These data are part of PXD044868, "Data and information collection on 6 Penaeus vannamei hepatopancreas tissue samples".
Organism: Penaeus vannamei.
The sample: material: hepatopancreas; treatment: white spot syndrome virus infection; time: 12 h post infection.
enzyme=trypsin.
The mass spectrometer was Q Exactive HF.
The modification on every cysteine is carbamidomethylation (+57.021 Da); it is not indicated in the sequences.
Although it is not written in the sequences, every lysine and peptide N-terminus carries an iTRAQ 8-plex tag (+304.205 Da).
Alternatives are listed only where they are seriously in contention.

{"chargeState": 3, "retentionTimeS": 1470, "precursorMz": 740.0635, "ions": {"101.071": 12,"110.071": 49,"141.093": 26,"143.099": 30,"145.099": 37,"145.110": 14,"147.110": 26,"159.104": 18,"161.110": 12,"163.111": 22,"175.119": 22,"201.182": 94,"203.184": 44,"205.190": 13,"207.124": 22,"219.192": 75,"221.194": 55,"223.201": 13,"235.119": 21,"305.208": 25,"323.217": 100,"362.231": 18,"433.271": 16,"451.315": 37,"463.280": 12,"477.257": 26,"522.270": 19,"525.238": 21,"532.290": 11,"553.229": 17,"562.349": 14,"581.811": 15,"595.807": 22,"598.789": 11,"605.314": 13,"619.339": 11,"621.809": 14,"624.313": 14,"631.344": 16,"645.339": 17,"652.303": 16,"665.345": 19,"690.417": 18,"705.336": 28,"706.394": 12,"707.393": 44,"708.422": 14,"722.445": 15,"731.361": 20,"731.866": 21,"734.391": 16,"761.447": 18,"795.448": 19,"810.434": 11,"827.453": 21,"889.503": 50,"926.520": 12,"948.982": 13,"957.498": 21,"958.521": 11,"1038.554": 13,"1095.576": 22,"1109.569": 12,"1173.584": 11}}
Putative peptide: GTVQAQPHGGWSGEAK - high
Modified residues: only the fixed ones
Chemical formula: C83[13C]14H152N28[15N]2O29
Theoretical neutral mass: 2217.1752 Da
Matched intensity: 24%
Bonds covered: 12 of 15
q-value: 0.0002
Measured neutral mass: 2217.169 Da
Fragment matches: y1 at 451.315, y4 at 708.422, y5 at 795.448, y7 at 1038.554, y8 at 1095.576, y10^2+ at 665.345, b1 at 362.231, b2 at 463.280, b3 at 562.349, b4 at 690.417, b5 at 761.447, b6 at 889.503, b10^2+ at 619.339, b9-H2O^2+ at 581.811, parent-NH3^3+ at 734.391, Imm-Q at 101.071, Imm-H at 110.071